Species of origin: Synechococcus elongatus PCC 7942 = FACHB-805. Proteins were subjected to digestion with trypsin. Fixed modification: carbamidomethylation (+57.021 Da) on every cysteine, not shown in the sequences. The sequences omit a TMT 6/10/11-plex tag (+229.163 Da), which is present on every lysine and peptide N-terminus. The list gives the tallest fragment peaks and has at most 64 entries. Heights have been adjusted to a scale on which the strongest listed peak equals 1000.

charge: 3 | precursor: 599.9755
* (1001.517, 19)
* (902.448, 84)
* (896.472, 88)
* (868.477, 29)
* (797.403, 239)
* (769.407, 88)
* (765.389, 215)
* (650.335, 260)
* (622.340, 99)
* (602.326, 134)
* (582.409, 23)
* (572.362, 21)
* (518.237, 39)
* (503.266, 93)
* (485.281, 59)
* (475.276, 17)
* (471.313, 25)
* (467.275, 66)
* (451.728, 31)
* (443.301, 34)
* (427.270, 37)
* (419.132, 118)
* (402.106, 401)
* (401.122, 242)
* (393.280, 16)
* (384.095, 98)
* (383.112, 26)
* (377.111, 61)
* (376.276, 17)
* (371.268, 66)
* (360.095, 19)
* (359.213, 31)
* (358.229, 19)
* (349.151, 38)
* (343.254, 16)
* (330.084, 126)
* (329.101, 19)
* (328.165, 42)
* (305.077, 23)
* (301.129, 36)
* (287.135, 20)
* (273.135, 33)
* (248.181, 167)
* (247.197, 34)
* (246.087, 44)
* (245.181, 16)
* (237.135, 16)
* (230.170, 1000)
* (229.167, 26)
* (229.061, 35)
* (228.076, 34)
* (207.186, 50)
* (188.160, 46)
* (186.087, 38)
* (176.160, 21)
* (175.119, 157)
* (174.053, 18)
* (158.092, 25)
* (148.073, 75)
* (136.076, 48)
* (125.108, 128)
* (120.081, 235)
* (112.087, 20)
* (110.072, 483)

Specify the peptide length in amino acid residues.
Residue count: 13.

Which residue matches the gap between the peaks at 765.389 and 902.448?
The interval measures 137.059 and matches histidine (H), residue mass 137.059.

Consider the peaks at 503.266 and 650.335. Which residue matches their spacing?
Here the gap is 147.069, a match for phenylalanine (F) with its residue mass of 147.068.

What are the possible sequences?
ESGFFVHYGQIER
How sure: 99%

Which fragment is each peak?
110.072 = imm H | 112.087 = imm R-NH3 | 120.081 = imm F | 136.076 = imm Y | 158.092 = y1-NH3 | 175.119 = y1 | 230.170 = tag ion | 287.135 = y2-NH3 | 349.151 = internal YGQ | 359.213 = b1 | 451.728 = y7^2 | 475.276 = a3 | 503.266 = b3 | 602.326 = y5 | 622.340 = a4 | 650.335 = b4 | 765.389 = y6 | 769.407 = a5 | 797.403 = b5 | 868.477 = a6 | 896.472 = b6 | 902.448 = y7 | 1001.517 = y8